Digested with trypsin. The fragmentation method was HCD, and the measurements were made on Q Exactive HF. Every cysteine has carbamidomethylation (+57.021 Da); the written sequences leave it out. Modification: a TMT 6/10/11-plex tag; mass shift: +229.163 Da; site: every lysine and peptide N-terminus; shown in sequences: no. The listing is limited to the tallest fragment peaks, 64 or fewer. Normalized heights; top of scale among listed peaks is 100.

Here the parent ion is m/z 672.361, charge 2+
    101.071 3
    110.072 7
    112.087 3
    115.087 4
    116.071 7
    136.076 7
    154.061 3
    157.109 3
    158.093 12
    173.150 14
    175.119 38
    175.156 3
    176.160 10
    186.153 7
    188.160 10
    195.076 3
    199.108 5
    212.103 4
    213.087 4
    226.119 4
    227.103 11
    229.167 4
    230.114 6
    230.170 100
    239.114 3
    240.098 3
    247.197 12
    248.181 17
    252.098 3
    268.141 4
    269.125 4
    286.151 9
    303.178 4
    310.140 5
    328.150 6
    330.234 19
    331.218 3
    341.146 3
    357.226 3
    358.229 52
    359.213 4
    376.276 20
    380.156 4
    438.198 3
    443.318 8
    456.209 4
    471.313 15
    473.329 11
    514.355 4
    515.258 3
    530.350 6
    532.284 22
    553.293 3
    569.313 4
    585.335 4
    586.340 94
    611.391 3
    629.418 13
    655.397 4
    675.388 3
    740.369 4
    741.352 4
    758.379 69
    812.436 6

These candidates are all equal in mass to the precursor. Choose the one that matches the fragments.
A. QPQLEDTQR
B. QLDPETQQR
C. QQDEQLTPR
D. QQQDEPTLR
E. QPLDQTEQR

B, sequence QLDPETQQR. How many b and y ions match? 3 for A, 8 for B, 2 for C, 2 for D and 3 for E.

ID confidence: 99%
Fragment assignments: {"imm(Q)": 101.071, "imm(R-NH3)": 112.087, "y1-H2O": 157.109, "y1-NH3": 158.093, "y1": 175.119, "PE-CO internal": 199.108, "TQ-H2O internal": 212.103, "DP internal": 213.087, "PE internal": 227.103, "TQ internal": 230.114, "intact tag": 230.170, "y2-NH3": 286.151, "y2": 303.178, "PET-H2O internal": 310.140, "PET internal": 328.150, "a1": 330.234, "b1": 358.229, "a2": 443.318, "PETQ internal": 456.209, "b2": 471.313, "y4-NH3": 515.258, "y4": 532.284, "b3-NH3": 569.313, "b3": 586.340, "y6-H2O": 740.369, "y6-NH3": 741.352, "y6": 758.379, "b5": 812.436}